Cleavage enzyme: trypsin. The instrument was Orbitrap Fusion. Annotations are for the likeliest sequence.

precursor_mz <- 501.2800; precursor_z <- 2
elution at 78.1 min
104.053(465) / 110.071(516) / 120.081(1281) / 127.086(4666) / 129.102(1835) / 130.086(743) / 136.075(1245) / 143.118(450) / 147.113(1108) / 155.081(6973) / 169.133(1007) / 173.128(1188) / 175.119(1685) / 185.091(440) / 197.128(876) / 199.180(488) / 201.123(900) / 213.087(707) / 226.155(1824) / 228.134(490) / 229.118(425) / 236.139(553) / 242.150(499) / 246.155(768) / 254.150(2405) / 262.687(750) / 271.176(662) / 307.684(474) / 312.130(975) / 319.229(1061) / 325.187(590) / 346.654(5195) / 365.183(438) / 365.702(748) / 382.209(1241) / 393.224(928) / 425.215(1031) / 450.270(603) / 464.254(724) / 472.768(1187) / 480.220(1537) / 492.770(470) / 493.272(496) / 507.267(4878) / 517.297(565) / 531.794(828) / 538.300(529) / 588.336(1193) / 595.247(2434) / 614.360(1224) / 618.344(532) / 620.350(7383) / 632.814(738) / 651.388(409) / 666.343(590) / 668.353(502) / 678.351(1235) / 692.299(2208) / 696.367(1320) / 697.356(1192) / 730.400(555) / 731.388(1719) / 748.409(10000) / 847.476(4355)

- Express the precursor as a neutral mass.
  1000.545 Da; that is (m/z − 1.00728) times 2.

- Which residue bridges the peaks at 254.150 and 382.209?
  Gap: 128.059 | Match: glutamine (Q) | Residue mass: 128.059

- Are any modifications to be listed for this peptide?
  No, nothing to report.

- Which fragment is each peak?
  y1 175.12 | y2 246.16 | y3 393.22 | y4 507.27 | y5 620.35 | y6 748.41 | y7 847.48 | y8^2 472.77 | b2 155.08 | b3 254.15 | b4 382.21 | y6-NH3 731.39 | y8-NH3^2 464.25 | b3-H2O 236.14 | b4-NH3 365.18 | a2 127.09 | a3 226.16 | parent-NH3^2 492.77 | int PV-CO 169.13 | int PV 197.13 | int VQ 228.13 | int QI 242.15 | int PVQ 325.19 | immonium F 120.08 | parent-NH3^2 isotope 493.27

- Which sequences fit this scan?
  GPVQINFAR (firm, 99%)